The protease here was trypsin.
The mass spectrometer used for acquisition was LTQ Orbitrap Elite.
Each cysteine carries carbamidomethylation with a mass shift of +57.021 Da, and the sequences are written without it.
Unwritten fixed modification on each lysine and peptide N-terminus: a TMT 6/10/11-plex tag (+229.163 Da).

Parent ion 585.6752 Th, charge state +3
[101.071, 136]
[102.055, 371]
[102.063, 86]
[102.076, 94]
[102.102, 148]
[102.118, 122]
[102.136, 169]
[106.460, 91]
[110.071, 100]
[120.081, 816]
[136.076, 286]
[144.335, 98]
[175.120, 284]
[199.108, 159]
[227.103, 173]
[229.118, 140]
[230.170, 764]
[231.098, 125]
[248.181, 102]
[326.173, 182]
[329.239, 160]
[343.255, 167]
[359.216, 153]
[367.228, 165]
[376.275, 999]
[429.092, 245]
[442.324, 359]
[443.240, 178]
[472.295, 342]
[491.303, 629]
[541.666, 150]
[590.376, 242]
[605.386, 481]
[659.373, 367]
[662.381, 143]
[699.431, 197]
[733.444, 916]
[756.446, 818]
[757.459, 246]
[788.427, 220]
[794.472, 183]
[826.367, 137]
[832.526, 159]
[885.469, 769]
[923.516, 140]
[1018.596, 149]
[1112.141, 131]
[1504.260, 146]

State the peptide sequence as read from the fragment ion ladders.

Charge 3+ and m/z 585.6752 put the neutral mass of the precursor at 1754.004 Da.

The y-ion series, read from the C-terminus, with a start of 19.018 (water plus a proton):
y1 376.275: +357.257 = K(+229.16)
y2 491.303: +115.028 = D
y3 590.376: +99.073 = V
y5 794.472: +204.096 = a gap that fits F + G (order open)
y6 923.516: +129.044 = E
Final y -> MH+: 831.50 = unidentified residues

b-ion series, N-terminus onward, starting at 1.007 (a proton):
b1 329.239: +328.232 = V with the terminal +229.16
b2 442.324: +113.085 = L/I
b3 605.386: +163.062 = Y
b4 733.444: +128.058 = Q
b5 832.526: +99.082 = V
b(n) 1018.596: +186.070 = a gap that fits W, or A + D, or E + G (order open)

b 1018.596 plus y 794.472 differs from the neutral mass plus two protons by 57.05 = G
b 1018.596 plus y 590.376 differs from the neutral mass plus two protons by 147.05 = F

The peptide that matches is VLYQVEGFVDK, with a calculated mass of 1754.002 Da. The ladders do not distinguish L from I.

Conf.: 0.99
Peak annotations:
* 101.071 = immonium Q
* 102.055 = immonium E
* 120.081 = immonium F
* 136.076 = immonium Y
* 229.118 = VE internal
* 230.170 = intact tag
* 329.239 = b1
* 376.275 = y1
* 442.324 = b2
* 491.303 = y2
* 590.376 = y3
* 605.386 = b3
* 733.444 = b4
* 794.472 = y5
* 832.526 = b5
* 923.516 = y6
* 1018.596 = b7